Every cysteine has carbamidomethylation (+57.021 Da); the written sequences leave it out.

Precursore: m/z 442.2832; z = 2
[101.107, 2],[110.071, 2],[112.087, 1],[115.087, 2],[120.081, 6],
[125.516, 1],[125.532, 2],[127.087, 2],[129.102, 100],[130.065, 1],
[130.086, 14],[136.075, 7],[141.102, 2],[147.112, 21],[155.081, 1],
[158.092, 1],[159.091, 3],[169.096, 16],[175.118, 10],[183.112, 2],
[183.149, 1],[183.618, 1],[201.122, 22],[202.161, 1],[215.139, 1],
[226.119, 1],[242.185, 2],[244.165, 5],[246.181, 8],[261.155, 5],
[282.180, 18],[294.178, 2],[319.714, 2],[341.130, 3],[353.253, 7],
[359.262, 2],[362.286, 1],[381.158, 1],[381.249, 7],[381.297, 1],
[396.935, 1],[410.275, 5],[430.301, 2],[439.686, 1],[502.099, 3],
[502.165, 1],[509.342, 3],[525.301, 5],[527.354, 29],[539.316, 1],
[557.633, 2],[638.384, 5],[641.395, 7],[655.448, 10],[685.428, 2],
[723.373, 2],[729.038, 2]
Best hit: DLKPAIVK
Assignment confidence: very strong
Chemical formula: C41H74N10O11
Error: -2.3 ppm
Bonds covered: 6 of 7
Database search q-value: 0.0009
Peak assignments:
147.112 y1
246.181 y2
359.262 y3
430.301 y4
527.354 y5
655.448 y6
525.301 b5
638.384 b6
129.102 y1-H2O
130.086 y1-NH3
319.714 y6-NH3^2
201.122 a2
282.180 internal-PAI
381.249 internal-PAIV
410.275 internal-LKPA
101.107 imm(K)

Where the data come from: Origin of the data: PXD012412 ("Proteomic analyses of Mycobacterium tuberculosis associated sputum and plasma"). Species in the dataset: Mycobacterium tuberculosis and Homo sapiens. Recorded for this sample: material: blood plasma; extract: FASP tryptic digest. Proteolytic enzyme: trypsin. Fragmentation: HCD; instrument: Q Exactive.